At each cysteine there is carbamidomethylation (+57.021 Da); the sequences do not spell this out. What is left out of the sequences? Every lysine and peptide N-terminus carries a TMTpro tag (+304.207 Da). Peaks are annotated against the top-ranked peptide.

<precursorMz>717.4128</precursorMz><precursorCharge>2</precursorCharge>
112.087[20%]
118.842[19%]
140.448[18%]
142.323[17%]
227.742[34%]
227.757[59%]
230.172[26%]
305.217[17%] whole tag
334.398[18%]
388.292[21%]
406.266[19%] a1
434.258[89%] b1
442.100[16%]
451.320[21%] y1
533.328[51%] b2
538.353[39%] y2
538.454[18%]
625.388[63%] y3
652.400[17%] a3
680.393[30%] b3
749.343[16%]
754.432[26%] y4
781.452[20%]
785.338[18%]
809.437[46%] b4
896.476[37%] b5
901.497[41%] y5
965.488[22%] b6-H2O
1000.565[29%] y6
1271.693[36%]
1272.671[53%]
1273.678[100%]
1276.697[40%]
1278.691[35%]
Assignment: EVFESSK
Probability: 0.99
Monoisotopic mass: 1432.8059 Da
Share of listed intensity explained: 48%
Bond coverage: 6 of 6
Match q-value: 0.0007
Organism: Homo sapiens
Neutral mass: 1432.811 Da

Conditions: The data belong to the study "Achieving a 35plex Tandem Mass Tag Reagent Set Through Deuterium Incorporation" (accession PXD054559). The specimen is from Homo sapiens. Recorded for this sample: material: cells. Cleavage enzyme: trypsin. Fragmentation: HCD.